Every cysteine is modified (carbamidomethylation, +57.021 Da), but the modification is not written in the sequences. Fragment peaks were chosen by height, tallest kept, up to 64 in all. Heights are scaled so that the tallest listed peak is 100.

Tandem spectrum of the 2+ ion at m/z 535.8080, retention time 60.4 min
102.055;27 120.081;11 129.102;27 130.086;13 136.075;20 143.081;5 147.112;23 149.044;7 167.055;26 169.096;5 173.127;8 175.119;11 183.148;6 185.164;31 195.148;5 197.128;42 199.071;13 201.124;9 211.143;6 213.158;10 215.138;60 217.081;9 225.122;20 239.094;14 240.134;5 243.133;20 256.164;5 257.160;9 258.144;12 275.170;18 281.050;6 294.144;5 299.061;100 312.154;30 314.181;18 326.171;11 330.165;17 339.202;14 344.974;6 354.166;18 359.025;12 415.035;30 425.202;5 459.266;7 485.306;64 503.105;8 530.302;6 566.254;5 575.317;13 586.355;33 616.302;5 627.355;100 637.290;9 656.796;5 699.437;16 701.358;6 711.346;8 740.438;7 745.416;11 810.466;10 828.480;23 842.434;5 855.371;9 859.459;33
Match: ELELTPIQK, probability 0.99
Theoretical neutral mass: 1069.6019 Da
Matched intensity: 36%
Observed mass: 1069.601 Da
Explained peaks:
mz,ion
102.055,a1
129.102,y1-H2O
130.086,y1-NH3
147.112,y1
215.138,a2
225.122,b2-H2O
243.133,b2
257.160,y2-H2O
258.144,y2-NH3
275.170,y2
339.202,internal-PIQ
354.166,b3-H2O
485.306,y4
586.355,y5
699.437,y6
810.466,y7-H2O
828.480,y7
Likely co-fragmented peptide: EHDALAISDEVYDK [z=3] - y3 425.202, b5 566.254, b6 637.290, y7 855.371

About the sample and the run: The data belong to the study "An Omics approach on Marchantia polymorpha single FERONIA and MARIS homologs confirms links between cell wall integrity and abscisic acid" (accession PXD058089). Species of origin: Marchantia polymorpha. Conditions of this sample: run type: fraction series; material: thallus with rhizoids; pooled conditions: Tak-1, Tak-2, Mpfer-1, Mpmri-1; extract: strong cation exchange fractionation; fraction: SCX fraction 5. The peptides come from proteins digested with trypsin. Acquisition: HCD on Q Exactive Plus.